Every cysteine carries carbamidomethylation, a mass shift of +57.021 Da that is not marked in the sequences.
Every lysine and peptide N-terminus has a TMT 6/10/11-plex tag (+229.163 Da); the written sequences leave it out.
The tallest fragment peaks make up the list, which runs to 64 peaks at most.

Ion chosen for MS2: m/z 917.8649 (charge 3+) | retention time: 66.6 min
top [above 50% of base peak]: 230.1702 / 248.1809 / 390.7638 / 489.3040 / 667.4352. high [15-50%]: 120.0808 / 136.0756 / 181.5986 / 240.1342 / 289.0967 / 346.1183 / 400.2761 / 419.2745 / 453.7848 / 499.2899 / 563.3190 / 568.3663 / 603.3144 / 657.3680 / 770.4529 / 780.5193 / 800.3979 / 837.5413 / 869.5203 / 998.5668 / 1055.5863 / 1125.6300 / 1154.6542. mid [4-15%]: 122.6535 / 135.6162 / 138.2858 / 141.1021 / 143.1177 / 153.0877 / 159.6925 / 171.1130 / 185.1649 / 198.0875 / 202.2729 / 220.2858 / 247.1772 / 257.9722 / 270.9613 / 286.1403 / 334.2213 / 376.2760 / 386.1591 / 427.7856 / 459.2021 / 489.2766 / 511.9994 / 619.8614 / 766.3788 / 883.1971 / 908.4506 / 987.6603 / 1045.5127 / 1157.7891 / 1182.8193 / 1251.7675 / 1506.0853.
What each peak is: y5 at 489.2766; y7 +PA at 657.3680; y8 +L at 770.4529; y9 +V at 869.5203; y10 +E at 998.5668; y11 +G at 1055.5863; y12 +V at 1154.6542; b2 +AV at 400.2761; b4 +PA at 568.3663; b5 +V at 667.4352; b6 +L at 780.5193; b7 +G at 837.5413; b10 +CAG at 1125.6300; internal PAA at 240.1342; internal VGE at 286.1403; internal GCA at 289.0967; internal GCAG at 346.1183; immonium F at 120.0808; cleaved tag at 230.1702
Possible identities: {"AVPAVLGCAGLVFLVGEVLPAAVSGR": "99%"}
Chemical formula: C123[13C]4H212N31[15N]O33S
Bond coverage: 13 of 25
Protein match: Metal transporter (Cnnm3, D4ACK7)
Species: Rattus norvegicus
Precursor neutral mass: 2750.573 Da
Residues the ladder does not order: A1-V2, P3-A4, C8-G10, L11-L14, P20-A21, A22-R26

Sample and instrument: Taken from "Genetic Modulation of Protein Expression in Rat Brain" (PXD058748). Sample origin: Rattus norvegicus. Sample details: material: whole brain. The sample was digested using trypsin. How were the spectra acquired? On Orbitrap Fusion, using HCD.